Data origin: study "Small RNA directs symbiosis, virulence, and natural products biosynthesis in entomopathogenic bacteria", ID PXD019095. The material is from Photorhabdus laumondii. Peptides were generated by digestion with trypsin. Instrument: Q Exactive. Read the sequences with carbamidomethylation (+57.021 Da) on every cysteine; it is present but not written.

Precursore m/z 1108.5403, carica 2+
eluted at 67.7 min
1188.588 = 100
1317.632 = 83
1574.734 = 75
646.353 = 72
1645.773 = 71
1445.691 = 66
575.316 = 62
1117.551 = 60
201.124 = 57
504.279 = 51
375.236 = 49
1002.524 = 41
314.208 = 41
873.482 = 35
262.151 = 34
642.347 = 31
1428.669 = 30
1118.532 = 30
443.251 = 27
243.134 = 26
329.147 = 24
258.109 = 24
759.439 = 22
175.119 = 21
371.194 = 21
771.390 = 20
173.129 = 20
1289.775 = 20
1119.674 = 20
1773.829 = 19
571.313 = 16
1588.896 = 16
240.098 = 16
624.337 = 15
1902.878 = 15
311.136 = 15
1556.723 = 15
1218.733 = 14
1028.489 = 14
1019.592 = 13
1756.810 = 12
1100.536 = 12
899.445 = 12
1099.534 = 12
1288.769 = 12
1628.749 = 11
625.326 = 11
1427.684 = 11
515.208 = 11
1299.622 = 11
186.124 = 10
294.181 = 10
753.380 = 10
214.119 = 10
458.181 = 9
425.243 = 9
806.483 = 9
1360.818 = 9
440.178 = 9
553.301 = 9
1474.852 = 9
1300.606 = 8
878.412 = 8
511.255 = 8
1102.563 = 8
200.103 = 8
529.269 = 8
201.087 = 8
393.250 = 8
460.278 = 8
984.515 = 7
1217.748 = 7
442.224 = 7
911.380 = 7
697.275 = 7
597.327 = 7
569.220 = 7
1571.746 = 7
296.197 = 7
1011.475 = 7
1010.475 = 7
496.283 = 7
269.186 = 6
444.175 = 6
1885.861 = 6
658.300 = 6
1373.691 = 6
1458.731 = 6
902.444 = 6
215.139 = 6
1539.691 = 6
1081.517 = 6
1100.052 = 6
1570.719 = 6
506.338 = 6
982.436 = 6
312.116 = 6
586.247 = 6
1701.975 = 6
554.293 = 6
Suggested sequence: SLIEQAEQEADENLAAELSR (prob. 99%)
PTMs: none
Chemical formula: C91H150N26O38
Precursor mass error: +2.5 ppm
Protein match: RNA polymerase-associated protein RapA (rapA, Q7N8V1)
Neutral mass: 2215.066 Da
Interpreted peaks: a2 173.13 | y1 175.12 | internal QA 200.10 | internal AE 201.09 | b2 201.12 | internal IE-CO 215.14 | internal EQ-H2O 240.10 | internal IE 243.13 | internal EQ 258.11 | y2 262.15 | b3-H2O 296.20 | internal EQA-H2O 311.14 | b3 314.21 | internal EQA 329.15 | internal IEQ 371.19 | y3 375.24 | b4-H2O 425.24 | internal IEQA 442.22 | b4 443.25 | internal QEAD 444.18 | y4 504.28 | b5-H2O 553.30 | b5 571.31 | y5 575.32 | b6-H2O 624.34 | b6-NH3 625.33 | b6 642.35 | y6 646.35 | b7-H2O 753.38 | y7 759.44 | b7 771.39 | y8 873.48 | y16-H2O++ 878.41 | b8 899.45 | y9-H2O 984.52 | y9 1002.52 | b9-H2O 1010.48 | b9-H2O 13C 1011.48 | b9 1028.49 | b10-H2O 1081.52 | b10 1099.53 | b10 13C 1100.54 | y10 1117.55 | y11 1188.59 | y12-H2O 1299.62 | y12-NH3 1300.61 | y12 1317.63 | y13-H2O 1427.68 | y13-NH3 1428.67 | y13 1445.69 | y14-H2O 1556.72 | b14 1570.72 | b14 13C 1571.75 | y14 1574.73 | y15-NH3 1628.75 | y15 1645.77 | y16-NH3 1756.81 | y16 1773.83 | y17-NH3 1885.86 | y17 1902.88